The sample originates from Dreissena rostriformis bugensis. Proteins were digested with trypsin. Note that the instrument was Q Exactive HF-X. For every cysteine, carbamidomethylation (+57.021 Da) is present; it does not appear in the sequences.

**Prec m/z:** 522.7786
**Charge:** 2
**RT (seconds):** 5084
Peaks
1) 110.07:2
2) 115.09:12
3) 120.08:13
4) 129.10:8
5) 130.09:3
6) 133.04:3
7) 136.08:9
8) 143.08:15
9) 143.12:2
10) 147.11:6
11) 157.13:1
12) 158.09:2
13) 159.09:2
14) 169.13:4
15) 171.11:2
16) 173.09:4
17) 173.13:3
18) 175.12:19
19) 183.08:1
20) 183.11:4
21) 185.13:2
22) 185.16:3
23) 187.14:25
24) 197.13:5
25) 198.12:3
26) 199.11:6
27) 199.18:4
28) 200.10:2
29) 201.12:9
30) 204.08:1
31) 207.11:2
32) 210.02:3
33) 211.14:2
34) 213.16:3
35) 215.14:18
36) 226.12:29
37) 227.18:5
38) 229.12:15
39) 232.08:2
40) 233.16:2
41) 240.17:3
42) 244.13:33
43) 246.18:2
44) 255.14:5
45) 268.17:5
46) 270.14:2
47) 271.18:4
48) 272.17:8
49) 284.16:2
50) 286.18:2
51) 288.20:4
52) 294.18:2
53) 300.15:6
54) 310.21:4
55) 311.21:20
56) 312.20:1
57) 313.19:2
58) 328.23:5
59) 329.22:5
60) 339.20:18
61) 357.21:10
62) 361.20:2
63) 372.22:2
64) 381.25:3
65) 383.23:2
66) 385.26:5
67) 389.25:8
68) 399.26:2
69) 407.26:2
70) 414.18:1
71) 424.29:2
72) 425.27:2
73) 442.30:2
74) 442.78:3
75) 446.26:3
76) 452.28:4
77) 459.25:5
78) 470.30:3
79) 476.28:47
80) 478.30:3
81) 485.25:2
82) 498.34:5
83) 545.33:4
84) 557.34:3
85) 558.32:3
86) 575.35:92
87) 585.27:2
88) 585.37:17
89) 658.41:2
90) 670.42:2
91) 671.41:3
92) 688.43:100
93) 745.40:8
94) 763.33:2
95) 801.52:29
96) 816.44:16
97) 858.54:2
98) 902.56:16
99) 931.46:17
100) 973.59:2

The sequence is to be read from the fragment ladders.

The precursor ion (m/z 522.7786, charge 2+) has a neutral mass of 1043.543 Da.

y ions, from the C-terminus, starting at water plus a proton (19.018):
y1 175.12: +156.10 = R
y2 272.17: +97.05 = P
y3 385.26: +113.09 = L/I
y4 498.34: +113.08 = L/I
y5 585.37: +87.03 = S
y6 745.40: +160.03 = C(+57.02)
y7 816.44: +71.04 = A
y8 931.46: +115.02 = D
Beyond the last y ion, up to the whole peptide (MH+): 113.09 = L/I

The b ions, taken from the N-terminus, build up from a proton (1.007):
b2 229.12: +228.11 = a mass that would fit D + L/I, or E + V, or M + P
b3 300.15: +71.03 = A

IDACSILPR matches; calculated mass 1043.543 Da. Telling L from I takes more than these masses.

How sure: confident
Labelled peaks:
* 175.12 = y1
* 272.17 = y2
* 385.26 = y3
* 498.34 = y4
* 585.37 = y5
* 745.40 = y6
* 816.44 = y7
* 931.46 = y8
* 229.12 = b2
* 300.15 = b3
* 158.09 = y1-17
* 255.14 = y2-17
* 201.12 = a2
* 133.04 = immonium C(cam)